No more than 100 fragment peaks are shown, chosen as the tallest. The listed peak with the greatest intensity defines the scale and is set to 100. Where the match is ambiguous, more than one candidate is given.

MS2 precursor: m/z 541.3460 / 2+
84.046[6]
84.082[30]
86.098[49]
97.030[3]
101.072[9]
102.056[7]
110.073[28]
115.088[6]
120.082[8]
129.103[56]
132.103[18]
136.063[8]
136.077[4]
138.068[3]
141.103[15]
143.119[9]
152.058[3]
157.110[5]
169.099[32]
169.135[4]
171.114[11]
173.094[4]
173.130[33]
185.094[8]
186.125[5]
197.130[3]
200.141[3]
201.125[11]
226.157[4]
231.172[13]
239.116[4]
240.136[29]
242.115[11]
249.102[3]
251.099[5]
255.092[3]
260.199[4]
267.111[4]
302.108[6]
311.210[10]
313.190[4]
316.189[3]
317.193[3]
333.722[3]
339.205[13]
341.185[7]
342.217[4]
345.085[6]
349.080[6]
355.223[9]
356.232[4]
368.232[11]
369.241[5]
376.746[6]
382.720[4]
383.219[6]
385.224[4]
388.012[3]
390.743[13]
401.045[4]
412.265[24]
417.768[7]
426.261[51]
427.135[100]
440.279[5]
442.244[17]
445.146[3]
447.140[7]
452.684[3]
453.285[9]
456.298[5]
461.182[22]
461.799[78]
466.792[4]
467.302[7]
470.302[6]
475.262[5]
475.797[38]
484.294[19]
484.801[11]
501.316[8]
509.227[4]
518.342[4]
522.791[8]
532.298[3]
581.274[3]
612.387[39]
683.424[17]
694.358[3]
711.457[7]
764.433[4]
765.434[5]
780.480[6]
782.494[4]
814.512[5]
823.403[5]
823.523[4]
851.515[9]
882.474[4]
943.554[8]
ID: REVVKPAAVL
Match probability: 99%
Calculated monoisotopic mass: 1080.6655 Da | Mass error: +11.0 ppm | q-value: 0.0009 | Protein's organism: Homo sapiens | Order not fixed by the main ion series: R1-V3
Peak identities: 84.046 -> Imm-E-H2O | 84.082 -> Imm-K-NH3 | 86.098 -> Imm-L/I | 102.056 -> Imm-E | 132.103 -> y1 | 231.172 -> y2 | 240.136 -> int. PAA | 339.205 -> int. PAAV | 355.223 -> b6 2+ | 368.232 -> int. KPAA | 369.241 -> int. KPAA 13C | 385.224 -> b3 | 390.743 -> b7 2+ | 426.261 -> b8 2+ | 456.298 -> a4 | 466.792 -> b9-H2O 2+ | 470.302 -> y5 | 475.797 -> b9 2+ | 484.294 -> b4 | 612.387 -> b5 | 780.480 -> b7 | 823.523 -> a8 | 851.515 -> b8
Another precursor seems to contribute: SLQDHIEKI/2 at m/z 541.80, with 201.125 -> b2 | 260.199 -> y2 | 581.274 -> b5 | 694.358 -> b6 | 823.403 -> b7 | 882.474 -> y7

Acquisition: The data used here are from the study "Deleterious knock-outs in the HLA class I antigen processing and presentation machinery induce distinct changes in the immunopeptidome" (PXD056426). This one is from Homo sapiens. Sample conditions: strain: HAP1; material: cultured cells; extract: HLA class I immunopeptides (W6/32 immunoprecipitation). Sample preparation did not include digestion with a protease. Tandem mass spectra were obtained on Q Exactive HF by means of HCD fragmentation.